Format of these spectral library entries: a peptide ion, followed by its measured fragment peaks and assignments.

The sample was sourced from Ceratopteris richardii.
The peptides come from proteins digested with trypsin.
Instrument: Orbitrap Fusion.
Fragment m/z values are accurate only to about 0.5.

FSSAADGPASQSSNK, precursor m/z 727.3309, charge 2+
428.14  9
435.36  15
505.26  8
517.57  12
558.83  8
563.23  12 y5+
579.29  10 b6+
601.34  18
604.83  12
624.20  11
648.42  10
650.31  16 y6+
661.49  11
663.31  8
674.84  14
678.27  15
690.36  10
691.52  28
693.95  14
695.53  12
700.21  21
703.21  8
706.76  14
708.39  71
709.59  100
710.37  17
713.69  13
717.60  23
718.52  91 precursor-H2O++
786.27  9 b9-H2O+
799.96  9
819.46  11
875.35  67 y9+
876.35  21 y9+ isotope
891.65  11
990.47  70 y10+
991.51  19 y10+ isotope
1061.39  16 y11+
1062.35  20
1219.48  10 y13+
Confidence: secure, 99%

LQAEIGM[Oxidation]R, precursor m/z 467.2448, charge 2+
171.00  6
198.98  12
225.02  6 b2-NH3+
242.08  28 b2+
313.12  7 b3+
365.45  3
366.36  3
368.57  100
369.76  3
379.17  10 y3+
401.99  4
410.55  3
425.11  3 b4-NH3+
435.21  5
441.98  5
446.47  3
448.88  4
449.73  19
450.95  3
455.09  5
456.11  5
457.43  24
458.30  42 precursor-H2O++
459.09  9
460.48  7
492.21  8 y4+
555.13  4 b5+
560.11  4
563.99  3
617.23  5
618.22  3
621.21  17 y5+
622.10  5 y5+ isotope
692.10  81 y6+
693.08  23 y6+ isotope
736.12  60
737.18  5
743.21  3
749.26  3
762.16  3
Confidence: secure, 99%

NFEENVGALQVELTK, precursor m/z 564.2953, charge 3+
443.08  19
451.05  18
487.57  33 b9++
490.29  29 y4+
501.01  26
523.74  17
526.58  17
543.34  23
546.20  31
547.14  38
549.72  25
552.07  53 b10++
553.08  100
554.13  19
554.96  59
555.90  66
556.84  22
557.78  25
589.29  39 y5+
590.32  18 y5+ isotope
591.29  24
601.44  39 b11++
602.53  17
615.73  16
616.33  26
634.25  17 b5+
675.00  17
690.34  31
715.49  31 y13++
717.44  54 y6+
718.47  21 y6+ isotope
733.27  17 b6+
740.07  16
743.22  16
773.14  18 b14++
774.05  16
803.36  17
830.50  19 y7+
861.31  36 b8+
862.35  23 b8+ isotope
Confidence: secure, 99%

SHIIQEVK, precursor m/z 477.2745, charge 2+
214.92  10
225.00  25 b2+
246.07  11 y2+
338.12  16 b3+
386.26  9
394.42  11
400.62  91
429.00  11
438.91  33
443.66  18
451.15  10 b4+
458.98  19
460.02  14
465.06  13
465.78  18
467.73  63
468.80  48
490.11  23
493.12  52
503.06  12 y4+
526.42  14
558.47  11
589.18  14
600.21  51
601.10  9
601.82  9
616.09  100 y5+
617.00  9 y5+ isotope
657.93  45
664.71  19
680.63  13
704.24  30
705.17  15
707.89  27
728.17  25
729.15  40 y6+
730.34  19 y6+ isotope
731.05  14
740.16  20
807.20  9 b7+
Confidence: probable, 95%